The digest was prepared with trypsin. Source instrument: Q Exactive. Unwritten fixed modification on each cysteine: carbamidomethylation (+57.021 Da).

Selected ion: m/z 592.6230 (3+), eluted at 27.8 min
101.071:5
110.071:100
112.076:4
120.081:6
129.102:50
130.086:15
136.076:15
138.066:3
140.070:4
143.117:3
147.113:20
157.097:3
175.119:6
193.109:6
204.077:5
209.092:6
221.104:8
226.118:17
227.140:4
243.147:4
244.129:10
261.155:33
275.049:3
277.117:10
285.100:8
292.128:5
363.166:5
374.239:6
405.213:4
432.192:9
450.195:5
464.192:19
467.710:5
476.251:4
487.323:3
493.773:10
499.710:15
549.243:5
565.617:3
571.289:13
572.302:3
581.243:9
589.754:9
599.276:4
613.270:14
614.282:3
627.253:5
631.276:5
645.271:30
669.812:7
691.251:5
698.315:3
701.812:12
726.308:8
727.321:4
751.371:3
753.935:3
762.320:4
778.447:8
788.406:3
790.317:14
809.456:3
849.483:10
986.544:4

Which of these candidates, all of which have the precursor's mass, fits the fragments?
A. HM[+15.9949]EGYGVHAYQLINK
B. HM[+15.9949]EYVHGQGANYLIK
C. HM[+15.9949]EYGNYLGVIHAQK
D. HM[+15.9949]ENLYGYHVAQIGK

A, i.e. HM[+15.9949]EGYGVHAYQLINK. The matched b and y ions number 16 for A, 4 for B, 2 for C and 3 for D.

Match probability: 99%
Peaks accounted for: {"y(1)": 147.113, "y(2)": 261.155, "y(3)": 374.239, "y(4)": 487.323, "y(6)": 778.447, "y(7)": 849.483, "y(8)": 986.544, "y(8)²⁺": 493.773, "b(2)": 285.100, "b(6)": 691.251, "b(7)": 790.317, "b(8)²⁺": 464.192, "b(9)²⁺": 499.710, "b(10)²⁺": 581.243, "b(11)²⁺": 645.271, "b(12)²⁺": 701.812, "y(1)-H2O": 129.102, "y(1)-NH3": 130.086, "y(2)-H2O": 243.147, "y(2)-NH3": 244.129, "b(2)-CH4SO": 221.104, "b(6)-CH4SO": 627.253, "a(7)": 762.320, "prec-CH4SO³⁺": 571.289, "internal-GV": 157.097, "internal-YQ": 292.128, "internal-AYQ": 363.166, "internal-YQL": 405.213, "internal-AYQL": 476.251, "immonium Q": 101.071, "immonium H": 110.071, "immonium Y": 136.076}